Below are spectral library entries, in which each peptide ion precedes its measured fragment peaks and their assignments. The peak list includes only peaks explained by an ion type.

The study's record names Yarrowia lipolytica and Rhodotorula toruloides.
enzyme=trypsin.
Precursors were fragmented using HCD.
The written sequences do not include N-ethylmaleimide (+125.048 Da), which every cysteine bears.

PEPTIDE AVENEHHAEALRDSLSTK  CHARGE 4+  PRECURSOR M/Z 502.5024
110.07; I=3 <immonium H> | 129.10; I=6 <y1-18>
130.09; I=4 <y1-17> | 143.12; I=40 <a2>
147.11; I=6 <y1> | 171.11; I=10 <b2>
201.12; I=1 <int(SL)> | 226.08; I=2 <int(EN-18)>
229.12; I=1 <int(VE)> | 244.09; I=1 <int(EN)>
248.16; I=2 <y2> | 335.19; I=1 <y3>
443.24; I=2 <y12^3+> | 484.74; I=7 <y17^4+>
484.99; I=3 <y17^4+ iso1> | 488.92; I=8 <y13^3+>
495.78; I=4 <y9^2+> | 498.25; I=2 <parent-17^4+>
510.19; I=1 <int(ENEH)> | 531.94; I=2 <y14^3+>
535.30; I=1 <y5> | 558.27; I=1 <b15^3+>
558.60; I=2 <b15^3+ iso1> | 560.30; I=3 <y10^2+>
569.95; I=21 <y15^3+> | 595.82; I=9 <y11^2+>
612.96; I=100 <y16^3+> | 645.99; I=23 <y17^3+>
664.35; I=17 <y12^2+> | 732.88; I=9 <y13^2+>
797.40; I=3 <y14^2+> | 854.42; I=3 <y15^2+>
Reliability: confident, 99%

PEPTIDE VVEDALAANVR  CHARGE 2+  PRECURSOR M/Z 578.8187
171.15; I=61 <a2> | 175.12; I=5 <y1>
199.14; I=31 <b2> | 229.12; I=3 <int(VE)>
310.18; I=4 <b3-18> | 316.11; I=5 <int(EDA)>
328.19; I=5 <b3> | 344.15; I=4 <int(VED)>
388.23; I=5 <y3> | 415.18; I=7 <int(VEDA)>
429.20; I=3 <int(EDAL)> | 443.22; I=3 <b4>
459.27; I=22 <y4> | 514.25; I=5 <b5>
530.31; I=46 <y5> | 643.39; I=32 <y6>
714.43; I=20 <y7> | 829.45; I=37 <y8>
940.49; I=7 <y9-18> | 958.49; I=100 <y9>
1057.56; I=8 <y10>
Reliability: confident, 99%

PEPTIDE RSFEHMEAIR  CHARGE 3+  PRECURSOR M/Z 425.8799
110.07; I=73 <immonium H> | 112.09; I=2 <immonium R-17>
120.08; I=4 <immonium F> | 158.09; I=5 <y1-17>
175.12; I=20 <y1> | 261.09; I=4 <int(ME)>
271.18; I=4 <y2-17> | 320.15; I=5 <b5-18^2+>
320.65; I=3 <b5-17^2+> | 329.16; I=61 <b5^2+>
332.13; I=4 <int(MEA)> | 359.24; I=31 <y3>
363.21; I=5 <a3> | 378.69; I=16 <y6^2+>
391.21; I=15 <b3> | 394.68; I=6 <b6^2+>
419.88; I=7 <parent-18^3+> | 420.20; I=4 <parent-17^3+>
459.20; I=14 <b7^2+> | 470.27; I=8 <y4-18>
471.26; I=4 <y4-17> | 488.28; I=67 <y4>
492.26; I=23 <a4> | 494.72; I=7 <b8^2+>
503.23; I=5 <b4-17> | 520.25; I=100 <b4>
619.32; I=78 <y5> | 629.31; I=11 <a5>
657.31; I=37 <b5> | 756.38; I=7 <y6>
Reliability: confident, 99%

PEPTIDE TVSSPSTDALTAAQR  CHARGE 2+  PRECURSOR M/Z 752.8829
158.09; I=4 <y1-17> | 173.13; I=54 <a2>
175.12; I=18 <y1> | 185.09; I=7 <int(SP)>
201.12; I=35 <b2> | 270.14; I=8 <b3-18>
288.15; I=7 <b3> | 357.18; I=13 <b4-18>
374.22; I=7 <y3> | 375.19; I=5 <b4>
401.17; I=4 <int(PSTD)> | 445.25; I=7 <y4>
546.30; I=20 <y5> | 556.79; I=7 <y11-18^2+>
565.79; I=56 <y11^2+> | 609.31; I=12 <y12^2+>
659.39; I=12 <y6> | 730.42; I=20 <y7>
743.87; I=12 <parent-18^2+> | 845.45; I=18 <y8>
946.50; I=18 <y9> | 1033.53; I=19 <y10>
1130.58; I=100 <y11> | 1217.61; I=16 <y12>
1304.64; I=74 <y13>
Reliability: confident, 99%

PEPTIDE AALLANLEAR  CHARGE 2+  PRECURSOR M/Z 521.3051
115.09; I=7 <a2> | 143.08; I=8 <b2>
157.13; I=3 <int(AL-28)> | 175.12; I=3 <y1>
185.13; I=3 <int(AL)> | 186.09; I=2 <int(AN)>
199.18; I=10 <int(LL-28)> | 227.17; I=8 <int(LL)>
246.15; I=9 <y2> | 256.16; I=42 <b3>
298.21; I=4 <int(ALL)> | 341.25; I=4 <a4>
369.25; I=8 <b4> | 375.20; I=7 <y3>
393.72; I=5 <y7^2+> | 440.29; I=3 <b5>
450.27; I=9 <y8^2+> | 488.28; I=7 <y4>
512.30; I=2 <parent-18^2+> | 537.30; I=2 <b6-17>
585.30; I=2 <y5-17> | 602.32; I=33 <y5>
673.36; I=100 <y6> | 769.42; I=2 <y7-17>
786.44; I=67 <y7> | 899.53; I=19 <y8>
Reliability: confident, 99%

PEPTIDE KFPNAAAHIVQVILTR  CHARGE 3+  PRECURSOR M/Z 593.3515
110.07; I=8 <immonium H> | 120.08; I=7 <immonium F>
175.12; I=5 <y1> | 259.14; I=3 <b2-17>
276.17; I=11 <b2> | 283.14; I=6 <int(PNA)>
419.22; I=19 <b8^2+> | 475.76; I=11 <b9^2+>
501.63; I=11 <y14^3+> | 502.33; I=6 <y4>
525.30; I=6 <b10^2+> | 539.84; I=4 <y9^2+>
550.65; I=5 <y15^3+> | 562.27; I=5 <int(PNAAAH)>
587.68; I=8 <parent-17^3+> | 589.33; I=5 <b11^2+>
601.40; I=9 <y5> | 638.86; I=3 <b12^2+>
646.39; I=4 <y12^2+> | 700.38; I=6 <b7>
703.42; I=6 <y13^2+> | 729.46; I=20 <y6>
751.94; I=100 <b14^2+> | 825.48; I=24 <y15^2+>
828.53; I=28 <y7> | 837.44; I=18 <b8>
941.61; I=12 <y8> | 1078.67; I=8 <y9>
1149.71; I=4 <y10>
Reliability: confident, 99%